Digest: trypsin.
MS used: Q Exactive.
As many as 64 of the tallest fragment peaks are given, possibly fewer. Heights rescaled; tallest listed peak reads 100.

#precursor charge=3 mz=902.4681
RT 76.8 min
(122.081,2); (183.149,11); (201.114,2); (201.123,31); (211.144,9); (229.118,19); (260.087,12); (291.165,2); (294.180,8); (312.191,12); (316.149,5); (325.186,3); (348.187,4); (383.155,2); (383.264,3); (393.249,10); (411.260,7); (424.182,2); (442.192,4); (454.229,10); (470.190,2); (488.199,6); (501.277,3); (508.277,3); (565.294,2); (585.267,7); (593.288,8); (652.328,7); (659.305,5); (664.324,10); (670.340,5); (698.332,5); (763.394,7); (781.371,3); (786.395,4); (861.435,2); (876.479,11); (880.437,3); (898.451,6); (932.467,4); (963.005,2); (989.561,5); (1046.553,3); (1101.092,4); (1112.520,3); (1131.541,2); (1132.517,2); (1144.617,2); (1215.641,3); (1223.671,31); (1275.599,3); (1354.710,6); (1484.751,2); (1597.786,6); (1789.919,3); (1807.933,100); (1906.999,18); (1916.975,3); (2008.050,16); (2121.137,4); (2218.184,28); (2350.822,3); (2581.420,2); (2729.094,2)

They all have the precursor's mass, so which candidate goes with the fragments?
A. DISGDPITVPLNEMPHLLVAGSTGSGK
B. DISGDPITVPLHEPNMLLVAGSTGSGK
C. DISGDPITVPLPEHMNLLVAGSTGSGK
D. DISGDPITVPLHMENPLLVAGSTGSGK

DISGDPITVPLNEMPHLLVAGSTGSGK, listed as A. Series b and y, matched ions: 20 for A, 18 for B, 18 for C and 18 for D.

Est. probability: 99%
Peak assignments:
y3+ 291.165
y4+ 348.187
y7+ 593.288
y8+ 664.324
y9+ 763.394
y10+ 876.479
y11+ 989.561
y13+ 1223.671
y14+ 1354.710
y16+ 1597.786
y18+ 1807.933
y19+ 1906.999
y20+ 2008.050
y21+ 2121.137
y22+ 2218.184
b2+ 229.118
b3+ 316.149
b5+ 488.199
b7+ 698.332
b9+ 898.451
y18-H2O+ 1789.919
y22-NH3++ 1101.092
b5-H2O+ 470.190
b8-H2O+ 781.371
b9-H2O+ 880.437
a2+ 201.123
a7+ 670.340
internal PI-CO 183.149
internal PI 211.144
internal SGD 260.087
internal PIT-H2O 294.180
internal PIT 312.191
internal PLN 325.186
internal PITV 411.260
internal PLNE 454.229
internal PLNEM 585.267